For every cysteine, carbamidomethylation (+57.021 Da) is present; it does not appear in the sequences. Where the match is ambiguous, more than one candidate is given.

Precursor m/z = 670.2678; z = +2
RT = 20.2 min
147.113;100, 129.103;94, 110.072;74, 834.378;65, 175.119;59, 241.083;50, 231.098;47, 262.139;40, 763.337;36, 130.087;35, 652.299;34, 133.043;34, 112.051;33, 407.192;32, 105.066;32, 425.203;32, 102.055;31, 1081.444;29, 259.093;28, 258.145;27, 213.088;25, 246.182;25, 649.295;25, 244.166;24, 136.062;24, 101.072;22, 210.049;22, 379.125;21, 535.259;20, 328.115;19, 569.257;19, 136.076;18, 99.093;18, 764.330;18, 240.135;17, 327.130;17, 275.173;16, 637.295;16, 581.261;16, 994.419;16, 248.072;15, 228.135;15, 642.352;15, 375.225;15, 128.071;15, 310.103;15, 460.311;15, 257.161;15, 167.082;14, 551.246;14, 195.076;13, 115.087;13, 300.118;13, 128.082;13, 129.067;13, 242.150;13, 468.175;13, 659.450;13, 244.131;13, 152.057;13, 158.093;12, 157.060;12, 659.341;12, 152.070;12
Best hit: EESCANNCLDK
Conf.: 99%
PTMs: only the fixed ones
Chemical formula: C50H82N16O23S2
Monoisotopic mass: 1338.5180 Da
Intensity explained: 42%
Bond coverage: 9 of 10
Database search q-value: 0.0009
Protein's organism: Caenorhabditis elegans
Precursor neutral mass: 1338.521 Da
Fragment matches:
147.113;100 "y1", 129.103;94 "y1-H2O", 110.072;74 "unknown", 834.378;65 "y7", 175.119;59 "unknown", 241.083;50 "b2-H2O", 231.098;47 "a2", 262.139;40 "y2", 763.337;36 "y6", 130.087;35 "y1-NH3", 652.299;34 "unknown", 133.043;34 "immonium C(cam)", 112.051;33 "unknown", 407.192;32 "unknown", 105.066;32 "unknown", 425.203;32 "unknown", 102.055;31 "a1", 1081.444;29 "y9", 259.093;28 "b2", 258.145;27 "unknown", 213.088;25 "unknown", 246.182;25 "unknown", 649.295;25 "y5", 244.166;24 "unknown", 136.062;24 "unknown", 101.072;22 "unknown", 210.049;22 "unknown", 379.125;21 "unknown", 535.259;20 "y4", 328.115;19 "b3-H2O", 569.257;19 "unknown", 136.076;18 "unknown", 99.093;18 "unknown", 764.330;18 "unknown", 240.135;17 "unknown", 327.130;17 "unknown", 275.173;16 "unknown", 637.295;16 "unknown", 581.261;16 "unknown", 994.419;16 "y8", 248.072;15 "unknown", 228.135;15 "unknown", 642.352;15 "unknown", 375.225;15 "y3", 128.071;15 "unknown", 310.103;15 "unknown", 460.311;15 "unknown", 257.161;15 "unknown", 167.082;14 "unknown", 551.246;14 "unknown", 195.076;13 "unknown", 115.087;13 "unknown", 300.118;13 "unknown", 128.082;13 "unknown", 129.067;13 "unknown", 242.150;13 "unknown", 468.175;13 "unknown", 659.450;13 "unknown", 244.131;13 "y2-H2O", 152.057;13 "unknown", 158.093;12 "unknown", 157.060;12 "unknown", 659.341;12 "unknown", 152.070;12 "unknown"

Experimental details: Species in the dataset: Caenorhabditis elegans and Homo sapiens. The peptides come from proteins digested with trypsin. The mass spectrometer used was Q Exactive HF, with HCD as the fragmentation method.